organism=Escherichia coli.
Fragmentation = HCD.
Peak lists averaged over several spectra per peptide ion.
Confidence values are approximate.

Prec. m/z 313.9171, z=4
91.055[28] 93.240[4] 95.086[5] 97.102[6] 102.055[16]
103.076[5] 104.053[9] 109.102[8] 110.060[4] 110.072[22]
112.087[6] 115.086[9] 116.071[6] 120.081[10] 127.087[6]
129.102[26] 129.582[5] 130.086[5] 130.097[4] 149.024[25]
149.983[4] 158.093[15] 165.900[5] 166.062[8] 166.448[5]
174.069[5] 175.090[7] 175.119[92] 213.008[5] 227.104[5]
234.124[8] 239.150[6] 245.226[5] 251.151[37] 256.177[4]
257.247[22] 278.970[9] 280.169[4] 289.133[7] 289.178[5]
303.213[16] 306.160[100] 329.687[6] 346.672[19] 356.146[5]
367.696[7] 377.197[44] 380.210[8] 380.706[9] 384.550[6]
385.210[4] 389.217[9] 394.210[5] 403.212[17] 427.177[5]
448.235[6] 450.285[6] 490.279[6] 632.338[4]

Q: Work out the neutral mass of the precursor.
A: 1251.639 Da, from (m/z − 1.00728) × 4.

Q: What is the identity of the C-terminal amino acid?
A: Residue: arginine (R).

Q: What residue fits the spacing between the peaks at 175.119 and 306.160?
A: The gap equals 131.041 and corresponds to methionine (M), which has a residue mass of 131.040.

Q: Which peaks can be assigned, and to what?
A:
- y1, 175.119
- y2, 306.160
- y3, 377.197
- y4, 448.235
- b2, 251.151
- b3(3+), 127.087
- b6(2+), 367.696
- b7(2+), 403.212
- y1-17, 158.093
- y2-17, 289.133
- b7-18(2+), 394.210
- internal-PE, 227.104
- internal-PEE, 356.146
- internal-PEEA, 427.177
- immonium E, 102.055
- immonium M, 104.053
- immonium H, 110.072
- immonium R-17, 112.087

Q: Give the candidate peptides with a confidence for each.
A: LHKPEEAAAMR, 0.99

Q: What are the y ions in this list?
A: y1, y2, y3 and y4.

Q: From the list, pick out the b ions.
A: b2, b3, b6 and b7.